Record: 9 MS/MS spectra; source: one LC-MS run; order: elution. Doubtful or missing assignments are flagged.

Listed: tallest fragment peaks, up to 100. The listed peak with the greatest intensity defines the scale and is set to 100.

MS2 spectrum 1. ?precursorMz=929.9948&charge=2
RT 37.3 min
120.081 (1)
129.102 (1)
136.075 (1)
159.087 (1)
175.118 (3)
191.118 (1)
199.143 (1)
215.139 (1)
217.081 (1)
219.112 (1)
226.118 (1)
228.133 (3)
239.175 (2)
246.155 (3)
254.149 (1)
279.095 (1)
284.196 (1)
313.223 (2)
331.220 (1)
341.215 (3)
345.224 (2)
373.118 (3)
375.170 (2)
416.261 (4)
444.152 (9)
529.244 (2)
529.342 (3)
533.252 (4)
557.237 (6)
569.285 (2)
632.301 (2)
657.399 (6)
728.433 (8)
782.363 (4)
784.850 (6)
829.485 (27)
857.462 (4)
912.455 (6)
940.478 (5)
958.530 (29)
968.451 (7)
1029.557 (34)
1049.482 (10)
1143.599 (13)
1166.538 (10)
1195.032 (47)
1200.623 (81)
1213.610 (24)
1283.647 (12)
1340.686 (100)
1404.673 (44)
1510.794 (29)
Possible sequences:
1. GLLGLGM[+15.9949]GNAETAQLAVAR picked at isotope +1, very high
Calculated monoisotopic mass: 1856.9778 Da | Backbone bonds with an ion: 15 of 18 | Precursor neutral mass: 1857.975 Da (M+1 peak)
Fragment ions:
y14-CH4SO: 1340.686
y12: 1200.623
y14: 1404.673
y10: 1029.557
y9: 958.530
y16-CH4SO: 1510.794
y8: 829.485
y11: 1143.599
y7: 728.433
y6: 657.399
y4: 416.261
y1: 175.118
y5: 529.342
b4: 341.215
y2: 246.155
internal GLG: 228.133
y3: 345.224
a4: 313.223
internal GLGM[+15.9949]: 375.170
b3: 284.196

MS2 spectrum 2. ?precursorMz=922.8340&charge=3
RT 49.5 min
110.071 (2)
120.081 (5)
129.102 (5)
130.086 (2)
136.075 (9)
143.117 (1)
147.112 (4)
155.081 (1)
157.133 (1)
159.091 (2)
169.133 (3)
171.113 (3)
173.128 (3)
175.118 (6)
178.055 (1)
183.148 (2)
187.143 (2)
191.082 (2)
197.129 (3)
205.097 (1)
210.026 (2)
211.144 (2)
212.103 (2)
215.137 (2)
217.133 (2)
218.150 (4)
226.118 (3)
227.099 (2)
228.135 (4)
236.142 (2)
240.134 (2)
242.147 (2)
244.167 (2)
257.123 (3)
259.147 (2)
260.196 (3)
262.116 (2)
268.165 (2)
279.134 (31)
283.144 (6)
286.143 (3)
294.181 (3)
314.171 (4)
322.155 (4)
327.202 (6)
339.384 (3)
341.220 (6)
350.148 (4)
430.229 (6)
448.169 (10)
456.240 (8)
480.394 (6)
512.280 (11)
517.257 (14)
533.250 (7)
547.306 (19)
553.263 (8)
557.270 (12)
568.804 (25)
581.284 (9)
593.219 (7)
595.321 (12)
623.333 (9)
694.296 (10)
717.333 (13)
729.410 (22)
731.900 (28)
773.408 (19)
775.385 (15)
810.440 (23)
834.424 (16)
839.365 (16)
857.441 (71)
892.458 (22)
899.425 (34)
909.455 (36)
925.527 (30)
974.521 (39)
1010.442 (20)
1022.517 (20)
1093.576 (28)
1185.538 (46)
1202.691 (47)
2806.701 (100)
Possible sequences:
1. RPEVQEAVLALANASQYPVVISPDAK picked at isotope +1, moderate
Precursor neutral mass: 2765.480 Da (M+1 peak)
Fragment ions:
y9: 925.527
b14²⁺: 731.900
b8-NH3: 892.458
y7: 729.410
b10²⁺: 547.306
y5: 517.257
b11-NH3²⁺: 595.321
Imm-Y: 136.075
y4: 430.229
y1-H2O: 129.102
y1: 147.112
y2: 218.150
y1-NH3: 130.086

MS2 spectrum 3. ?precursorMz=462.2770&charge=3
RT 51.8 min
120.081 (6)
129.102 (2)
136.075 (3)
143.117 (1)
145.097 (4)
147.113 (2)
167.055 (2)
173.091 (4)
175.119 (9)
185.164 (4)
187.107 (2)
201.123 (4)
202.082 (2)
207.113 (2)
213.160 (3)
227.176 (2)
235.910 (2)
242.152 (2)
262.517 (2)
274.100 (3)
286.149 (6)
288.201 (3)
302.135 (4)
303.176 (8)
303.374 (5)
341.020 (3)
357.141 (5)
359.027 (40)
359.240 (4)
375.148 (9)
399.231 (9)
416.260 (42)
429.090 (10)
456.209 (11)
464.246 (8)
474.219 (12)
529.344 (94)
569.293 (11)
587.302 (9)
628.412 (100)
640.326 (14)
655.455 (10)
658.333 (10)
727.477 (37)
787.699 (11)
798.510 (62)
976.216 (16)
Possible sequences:
1. SASDILAVVLLQR, moderate
Precursor neutral mass: 1383.809 Da
Fragment ions:
y5: 628.412
y4: 529.344
y7: 798.510
y3: 416.260
y6: 727.477
b7-H2O: 640.326
b5: 474.219
b5-H2O: 456.209
b6-H2O: 569.293
b7: 658.333
y3-NH3: 399.231
y1: 175.119
b6: 587.302
y2: 303.176
y2-NH3: 286.149
internal VL-CO: 185.164
internal VL: 213.160
internal ASD: 274.100
internal IL: 227.176

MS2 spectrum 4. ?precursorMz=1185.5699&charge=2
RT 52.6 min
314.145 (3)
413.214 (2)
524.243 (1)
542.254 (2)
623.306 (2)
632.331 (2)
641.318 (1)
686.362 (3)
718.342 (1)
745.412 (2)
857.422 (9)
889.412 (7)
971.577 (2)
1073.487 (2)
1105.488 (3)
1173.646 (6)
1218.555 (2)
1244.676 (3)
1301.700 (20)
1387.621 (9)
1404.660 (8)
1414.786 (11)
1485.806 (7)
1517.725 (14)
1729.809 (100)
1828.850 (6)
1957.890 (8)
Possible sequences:
1. GQQVEVPDIWLTDGNPW[+31.9898]EVR, moderate
2. GQQVEVPDIW[+31.9898]LTDGNPWEVR, very low
Same sequence; the site is what is uncertain.
Precursor neutral mass: 2369.125 Da
Fragment ions under the best match:
y14: 1729.809
y12: 1517.725
y11-NH3: 1387.621
y11: 1404.660
y16: 1957.890
y7: 889.412
y15: 1828.850
y9: 1105.488
b3: 314.145
b6-H2O: 623.306
b5: 542.254
b4: 413.214
y10: 1218.555
b5-H2O: 524.243
y5: 718.342
b6: 641.318

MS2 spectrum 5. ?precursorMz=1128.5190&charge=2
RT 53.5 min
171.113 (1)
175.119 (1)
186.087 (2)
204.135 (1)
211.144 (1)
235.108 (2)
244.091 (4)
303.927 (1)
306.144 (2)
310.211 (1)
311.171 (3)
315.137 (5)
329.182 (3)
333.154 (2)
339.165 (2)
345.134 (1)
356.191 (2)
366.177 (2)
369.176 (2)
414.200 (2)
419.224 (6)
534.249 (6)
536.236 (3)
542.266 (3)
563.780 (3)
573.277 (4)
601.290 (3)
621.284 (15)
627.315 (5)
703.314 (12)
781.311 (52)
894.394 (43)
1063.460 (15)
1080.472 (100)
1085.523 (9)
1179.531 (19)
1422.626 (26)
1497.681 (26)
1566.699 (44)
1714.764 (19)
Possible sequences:
1. ADGLGQFGSGWVWLC[+57.0215]SDSQGK picked at isotope +1, very high
Calculated monoisotopic mass: 2254.0113 Da | Backbone bonds with an ion: 13 of 20 | Precursor neutral mass: 2255.023 Da (M+1 peak)
Fragment ions:
y9: 1080.472
y7: 781.311
y14: 1566.699
y8: 894.394
y12: 1422.626
y10: 1179.531
y6: 621.284
y9-NH3: 1063.460
y12-NH3²⁺: 703.314
y4: 419.224
y5: 534.249
b3: 244.091
b6: 542.266
b5: 414.200
internal GQF: 333.154
internal GQ: 186.087
b4-H2O: 339.165
internal GLGQ: 356.191
internal GL: 171.113
y2: 204.135

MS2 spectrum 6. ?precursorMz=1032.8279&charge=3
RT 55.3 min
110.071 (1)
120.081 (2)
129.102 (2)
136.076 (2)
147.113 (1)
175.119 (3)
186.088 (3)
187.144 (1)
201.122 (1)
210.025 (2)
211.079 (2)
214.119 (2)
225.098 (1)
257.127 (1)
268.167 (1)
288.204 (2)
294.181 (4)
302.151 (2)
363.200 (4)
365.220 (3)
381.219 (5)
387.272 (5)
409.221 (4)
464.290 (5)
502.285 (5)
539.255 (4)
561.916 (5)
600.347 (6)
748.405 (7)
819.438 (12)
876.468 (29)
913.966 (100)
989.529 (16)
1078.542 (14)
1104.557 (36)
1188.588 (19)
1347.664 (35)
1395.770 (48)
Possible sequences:
1. TLANM[+15.9949]TC[+57.0215]QFANPPVSVNEDLGSVMDVIR picked at isotope +2, moderate
Precursor neutral mass: 3095.462 Da (M+2 peak)
Fragment ions:
y17²⁺: 913.966
y10: 1104.557
y12: 1347.664
y8: 876.468
y9: 989.529
y7: 819.438
y3: 387.272
internal PPV: 294.181
y1: 175.119
internal AN: 186.088
Imm-F: 120.081
y2: 288.204
internal VN: 214.119
b3-H2O: 268.167
a2: 187.144

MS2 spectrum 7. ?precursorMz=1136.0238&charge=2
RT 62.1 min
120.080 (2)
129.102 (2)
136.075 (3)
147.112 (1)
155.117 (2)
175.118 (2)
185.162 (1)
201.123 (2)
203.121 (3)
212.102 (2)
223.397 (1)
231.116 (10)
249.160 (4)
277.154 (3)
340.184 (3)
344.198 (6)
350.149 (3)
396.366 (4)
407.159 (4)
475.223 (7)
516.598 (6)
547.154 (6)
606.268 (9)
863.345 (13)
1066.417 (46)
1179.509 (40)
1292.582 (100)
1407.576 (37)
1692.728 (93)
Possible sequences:
1. VMIYAGDLDLIC[+57.0215]NWMGNER picked at isotope +1, very high
Calculated monoisotopic mass: 2269.0330 Da | Backbone bonds with an ion: 9 of 18 | Precursor neutral mass: 2270.033 Da (M+1 peak)
Fragment ions:
y10: 1292.582
y14: 1692.728
y8: 1066.417
y9: 1179.509
b2: 231.116
y5: 606.268
y4: 475.223
b3: 344.198
internal IY-CO: 249.160
a2: 203.121
internal IY: 277.154
Imm-Y: 136.075
y1: 175.118

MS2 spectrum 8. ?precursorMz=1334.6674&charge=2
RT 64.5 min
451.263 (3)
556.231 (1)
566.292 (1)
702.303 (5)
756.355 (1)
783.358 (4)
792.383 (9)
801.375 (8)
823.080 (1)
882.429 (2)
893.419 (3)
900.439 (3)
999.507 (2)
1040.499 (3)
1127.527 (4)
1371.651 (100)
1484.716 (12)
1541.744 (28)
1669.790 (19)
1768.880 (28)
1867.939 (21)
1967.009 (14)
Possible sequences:
1. N[+0.9840]GGSSGLQVVVQGIPFSFTPEDLYR, high
Calculated monoisotopic mass: 2667.3180 Da | Backbone bonds with an ion: 13 of 24 | Precursor neutral mass: 2667.320 Da
Fragment ions:
y11: 1371.651
y15: 1768.880
y13: 1541.744
y16: 1867.939
y14: 1669.790
y17: 1967.009
y12: 1484.716
y6: 792.383
b9: 801.375
b8: 702.303
y9: 1127.527
b9-H2O: 783.358
y7: 893.419
y8: 1040.499
b10: 900.439
y3: 451.263
b11: 999.507
b10-H2O: 882.429
y4: 566.292
b7-H2O: 556.231

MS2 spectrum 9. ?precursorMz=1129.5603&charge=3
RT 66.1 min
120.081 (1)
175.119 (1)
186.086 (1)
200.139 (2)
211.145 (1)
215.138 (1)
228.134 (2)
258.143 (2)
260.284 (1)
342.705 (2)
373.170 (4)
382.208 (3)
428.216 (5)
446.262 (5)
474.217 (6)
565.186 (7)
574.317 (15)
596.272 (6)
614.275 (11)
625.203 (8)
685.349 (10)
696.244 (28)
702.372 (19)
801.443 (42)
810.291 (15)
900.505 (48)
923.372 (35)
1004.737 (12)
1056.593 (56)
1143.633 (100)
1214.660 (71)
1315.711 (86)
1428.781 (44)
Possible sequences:
1. TSGLDC[+47.9847]ANISFTTTEINAALTASGVVVQQGLEK, low
Precursor neutral mass: 3385.659 Da
Fragment ions:
y11: 1143.633
y13: 1315.711
y12: 1214.660
y10: 1056.593
y8: 900.505
y14: 1428.781
y7: 801.443
b9: 923.372
b7: 696.244
y6: 702.372
b8: 810.291
y5: 574.317
y6-NH3: 685.349
b6: 625.203
b5: 474.217
y4: 446.262
internal SGLD: 373.170
y2-H2O: 258.143
internal NI: 228.134
internal NI-CO: 200.139
Imm-F: 120.081
internal AN: 186.086
internal LT: 215.138

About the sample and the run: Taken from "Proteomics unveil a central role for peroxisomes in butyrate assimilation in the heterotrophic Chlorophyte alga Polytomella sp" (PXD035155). The sample was prepared from Polytomella sp. SAG 198.80. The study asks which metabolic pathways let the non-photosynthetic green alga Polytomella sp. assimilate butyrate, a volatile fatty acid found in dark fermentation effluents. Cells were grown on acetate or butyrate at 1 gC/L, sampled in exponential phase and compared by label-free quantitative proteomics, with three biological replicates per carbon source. Sample details: strain: SAG 198.80; material: cells; medium: HBP medium with butyrate (1 gC/L); time: exponential growth phase. Digestion was done with trypsin. Analysis was carried out on Q Exactive HF.